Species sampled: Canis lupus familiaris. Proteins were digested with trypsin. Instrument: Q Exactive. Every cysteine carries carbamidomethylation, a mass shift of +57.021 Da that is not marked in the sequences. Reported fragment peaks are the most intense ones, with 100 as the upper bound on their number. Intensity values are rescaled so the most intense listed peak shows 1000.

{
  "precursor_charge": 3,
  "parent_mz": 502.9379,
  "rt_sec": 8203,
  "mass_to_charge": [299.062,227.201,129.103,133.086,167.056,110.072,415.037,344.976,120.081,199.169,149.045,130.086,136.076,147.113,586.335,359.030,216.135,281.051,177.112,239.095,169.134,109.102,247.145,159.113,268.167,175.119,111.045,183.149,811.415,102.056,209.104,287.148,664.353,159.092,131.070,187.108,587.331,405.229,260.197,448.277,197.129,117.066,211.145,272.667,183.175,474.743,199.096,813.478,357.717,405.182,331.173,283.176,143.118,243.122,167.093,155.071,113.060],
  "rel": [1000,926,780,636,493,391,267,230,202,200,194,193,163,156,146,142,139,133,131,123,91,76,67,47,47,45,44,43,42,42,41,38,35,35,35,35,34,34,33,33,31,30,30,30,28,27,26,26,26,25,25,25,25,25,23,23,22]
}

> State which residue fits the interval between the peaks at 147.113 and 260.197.
It works out to 113.084, which fits leucine or isoleucine (L/I) (residue mass 113.084).

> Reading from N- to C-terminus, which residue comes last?
K (lysine).

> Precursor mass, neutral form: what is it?
1505.792 Da [(m/z − 1.00728) × 3].

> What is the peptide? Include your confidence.
#1 KYPVAHFTDSTLK | 99%

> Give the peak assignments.
110.072 (immonium H); 120.081 (immonium F); 129.103 (y1-H2O); 130.086 (y1-NH3); 136.076 (immonium Y); 147.113 (y1); 260.197 (y2); 448.277 (y4); 474.743 (y8²⁺); 664.353 (y6); 811.415 (y7)

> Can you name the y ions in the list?
y1, y2, y4, y6, y7 and y8.

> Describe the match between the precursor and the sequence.
Using the theoretical m/z of 502.9366, one obtains an error of +2.7 ppm.

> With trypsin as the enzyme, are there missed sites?
1 skipped, after K1.